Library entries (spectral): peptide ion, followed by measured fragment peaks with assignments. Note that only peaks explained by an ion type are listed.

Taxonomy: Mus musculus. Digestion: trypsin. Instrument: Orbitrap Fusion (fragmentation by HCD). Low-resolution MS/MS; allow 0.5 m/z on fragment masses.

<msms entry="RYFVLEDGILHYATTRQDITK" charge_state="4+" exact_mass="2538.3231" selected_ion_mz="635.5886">
<mz_values>136.1 147.1 445.4 467.2 483.1 539.9 566.3 567.3 578.2 598.9 631.4 667.5 679.3 724.1 727.3 765.1 798.5 866.6 923.4 931.1 980.4 981.4 988.0 1093.6</mz_values>
<intensity_values>26 26 26 14 43 76 46 18 29 36 87 100 31 65 42 34 31 45 19 38 31 17 18 19</intensity_values>
<label>"imm Y" "y1" "y11 3+" "b3" "y12 3+" "y14 3+" "b4" "b4 iso1" "y15 3+" "y10 2+" "parent-H2O 4+" "y11 2+" "b5" "y12 2+" "b18 3+" "b19 3+" "b20 3+" "y15 2+" "b7" "y16 2+" "b8" "b8 iso1" "y17 2+" "b9"</label>
</msms>
Certainty: 0.99

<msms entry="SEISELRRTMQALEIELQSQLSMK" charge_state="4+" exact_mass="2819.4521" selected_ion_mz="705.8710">
<mz_values>183.1 365.1 467.8 478.3 606.3 666.4 693.3 694.3 821.4 823.0 879.6 934.6 944.2 1000.7 1063.6 1064.7 1219.7</mz_values>
<intensity_values>5 8 5 5 6 14 23 11 23 64 39 13 100 23 5 7 7</intensity_values>
<label>"y3 2+" "y3" "y8 2+" "y4" "y5" "b11 2+" "y6" "y6 iso1" "y7" "b14 2+" "b15 2+" "y8" "b16 2+" "b17 2+" "y9" "b18 2+" "b21-H2O 2+"</label>
</msms>
Certainty: 0.99

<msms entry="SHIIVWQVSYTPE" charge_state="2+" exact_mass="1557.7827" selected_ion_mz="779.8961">
<mz_values>136.1 159.1 225.1 245.1 338.2 346.1 451.3 550.4 736.4 864.5 963.5 964.4 1032.6 1196.6 1314.7</mz_values>
<intensity_values>19 8 10 100 9 9 13 16 12 17 12 9 8 7 8</intensity_values>
<label>"imm Y" "imm W" "b2" "y2" "b3" "y3" "b4" "b5" "b6" "b7" "b8" "b8 iso1" "b9-H2O" "b10-NH3" "b11"</label>
</msms>
Certainty: 0.99